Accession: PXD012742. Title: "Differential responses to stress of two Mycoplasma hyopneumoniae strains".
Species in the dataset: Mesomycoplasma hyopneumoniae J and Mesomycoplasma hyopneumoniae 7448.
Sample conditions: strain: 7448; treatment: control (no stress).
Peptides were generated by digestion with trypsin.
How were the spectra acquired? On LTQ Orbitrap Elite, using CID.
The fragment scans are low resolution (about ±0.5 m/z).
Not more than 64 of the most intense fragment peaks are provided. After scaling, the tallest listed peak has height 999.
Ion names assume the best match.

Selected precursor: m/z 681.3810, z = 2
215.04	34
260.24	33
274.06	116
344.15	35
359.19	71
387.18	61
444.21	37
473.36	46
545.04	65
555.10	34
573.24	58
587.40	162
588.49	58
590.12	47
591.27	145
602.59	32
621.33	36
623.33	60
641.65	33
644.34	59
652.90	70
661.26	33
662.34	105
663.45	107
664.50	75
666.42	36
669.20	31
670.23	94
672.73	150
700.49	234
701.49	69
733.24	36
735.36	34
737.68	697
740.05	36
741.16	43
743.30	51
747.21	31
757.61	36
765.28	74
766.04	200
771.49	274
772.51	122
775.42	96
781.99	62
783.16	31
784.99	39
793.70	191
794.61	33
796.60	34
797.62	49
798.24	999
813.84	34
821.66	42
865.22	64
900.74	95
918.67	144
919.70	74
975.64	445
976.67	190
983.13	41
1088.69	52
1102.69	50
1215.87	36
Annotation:
* 260.24 = y2+
* 473.36 = y4+
* 587.40 = y5+
* 700.49 = y6+
* 771.49 = y7+
* 918.67 = y8+
* 975.64 = y9+
* 1088.69 = y10+
* 545.04 = y10++
* 274.06 = b3+
* 387.18 = b4+
* 444.21 = b5+
* 591.27 = b6+
* 662.34 = b7+
* 775.42 = b8+
* 1102.69 = b11+
* 573.24 = b6-H2O+
* 644.34 = b7-H2O+
* 672.73 = p-H2O++
* 588.49 = y5+ isotope
* 701.49 = y6+ isotope
* 772.51 = y7+ isotope
* 919.70 = y8+ isotope
* 976.67 = y9+ isotope
Candidate: TGDIGFAINNVIK
Estimated confidence: 99%
Calculated monoisotopic mass: 1360.7351 Da | Bonds covered: 8 of 12 | From protein: Methionine aminopeptidase (map, Q4AAG1) | Residues: 142-154 | Order not shown by the fragments: T1-D3, N10-V11, I12-K13